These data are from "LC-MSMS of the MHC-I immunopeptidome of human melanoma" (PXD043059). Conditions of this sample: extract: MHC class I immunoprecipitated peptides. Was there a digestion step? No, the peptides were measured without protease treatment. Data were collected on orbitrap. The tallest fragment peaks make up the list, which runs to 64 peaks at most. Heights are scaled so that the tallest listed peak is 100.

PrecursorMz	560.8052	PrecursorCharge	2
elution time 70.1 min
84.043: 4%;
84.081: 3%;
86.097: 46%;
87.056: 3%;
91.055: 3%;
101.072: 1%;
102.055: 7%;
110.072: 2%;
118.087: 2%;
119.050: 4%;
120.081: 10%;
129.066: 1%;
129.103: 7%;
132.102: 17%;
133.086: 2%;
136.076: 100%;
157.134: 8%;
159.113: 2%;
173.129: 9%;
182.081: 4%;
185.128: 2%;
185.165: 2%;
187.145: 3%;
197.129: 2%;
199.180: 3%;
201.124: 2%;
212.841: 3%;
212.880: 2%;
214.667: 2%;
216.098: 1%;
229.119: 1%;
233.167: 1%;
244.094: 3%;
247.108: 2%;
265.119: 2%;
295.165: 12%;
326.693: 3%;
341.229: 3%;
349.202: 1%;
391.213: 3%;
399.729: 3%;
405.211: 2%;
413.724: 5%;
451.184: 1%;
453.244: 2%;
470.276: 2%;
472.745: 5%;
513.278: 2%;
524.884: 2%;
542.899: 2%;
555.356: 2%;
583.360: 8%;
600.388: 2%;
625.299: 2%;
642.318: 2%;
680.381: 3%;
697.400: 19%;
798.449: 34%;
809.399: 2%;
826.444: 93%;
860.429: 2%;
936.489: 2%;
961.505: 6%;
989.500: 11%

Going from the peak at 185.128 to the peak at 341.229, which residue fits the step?
The separation is 156.101, consistent with arginine (R) at residue mass 156.101.

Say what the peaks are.
84.043 [Imm-E-18], 86.097 [Imm-L/I], 87.056 [Imm-N], 102.055 [Imm-E], 132.102 [y1], 136.076 [Imm-Y], 157.134 [a2], 185.128 [b2], 216.098 [internal NE-28], 244.094 [internal NE], 295.165 [y2], 341.229 [b3], 349.202 [b6(2+)], 405.211 [b7-17(2+)], 413.724 [b7(2+)], 453.244 [b4-17], 470.276 [b4], 513.278 [internal RELN], 583.360 [b5], 680.381 [b6-17], 697.400 [b6], 798.449 [a7], 826.444 [b7], 936.489 [y7], 961.505 [a8], 989.500 [b8]

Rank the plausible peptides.
AIRELNEYL [firm]

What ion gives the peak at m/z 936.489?
m/z 936.489 corresponds to y7, i.e. the last 7 residues (RELNEYL), charge 1+.

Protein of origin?
ER membrane protein complex subunit 2 (EMC2, Q15006), residues 140 to 148.

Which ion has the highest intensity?
m/z 136.076, ion Imm-Y, the immonium ion of tyrosine.

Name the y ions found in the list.
y1, y2 and y7.